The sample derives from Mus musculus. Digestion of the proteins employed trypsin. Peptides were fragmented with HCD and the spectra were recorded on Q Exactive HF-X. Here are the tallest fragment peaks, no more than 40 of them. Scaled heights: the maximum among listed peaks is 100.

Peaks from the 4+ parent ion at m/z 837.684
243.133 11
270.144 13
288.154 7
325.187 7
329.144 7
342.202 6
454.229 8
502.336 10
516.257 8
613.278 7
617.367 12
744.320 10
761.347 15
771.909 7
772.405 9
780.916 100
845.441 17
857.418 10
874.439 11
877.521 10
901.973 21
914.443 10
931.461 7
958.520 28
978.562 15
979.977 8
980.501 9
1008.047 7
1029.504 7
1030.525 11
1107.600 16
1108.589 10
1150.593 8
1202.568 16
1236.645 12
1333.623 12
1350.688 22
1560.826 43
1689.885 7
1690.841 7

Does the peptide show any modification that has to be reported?
Modifications to report: none.

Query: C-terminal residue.
K, lysine.

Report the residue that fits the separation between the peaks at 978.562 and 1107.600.
Peak-to-peak difference 129.038; matches glutamate (E), residue mass 129.043.

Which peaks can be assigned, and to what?
502.336: y4
617.367: y5
877.521: y7
978.562: y8
1107.600: y9
1236.645: y10
1350.688: y11
1560.826: y13
780.916: y13^2+
1689.885: y14
845.441: y14^2+
901.973: y15^2+
958.520: y16^2+
1008.047: y17^2+
288.154: b3
516.257: b5
761.347: b7
874.439: b8
931.461: b9
1030.525: b10
1202.568: b12
1333.623: b13
771.909: y13-H2O^2+
772.405: y13-NH3^2+
1150.593: y20-H2O^2+
270.144: b3-H2O
613.278: b6-NH3
744.320: b7-NH3
857.418: b8-NH3
914.443: b9-NH3
243.133: LE internal
325.187: PLN internal
329.144: GVGD internal
342.202: LLD internal
454.229: EPLN internal

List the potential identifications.
* SSLLDNMIGVGDMVLLEPLNEETFIDNLKK - secure

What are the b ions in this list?
b3, b5, b7, b8, b9, b10, b12 and b13.

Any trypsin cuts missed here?
Total missed: 1 (after K29).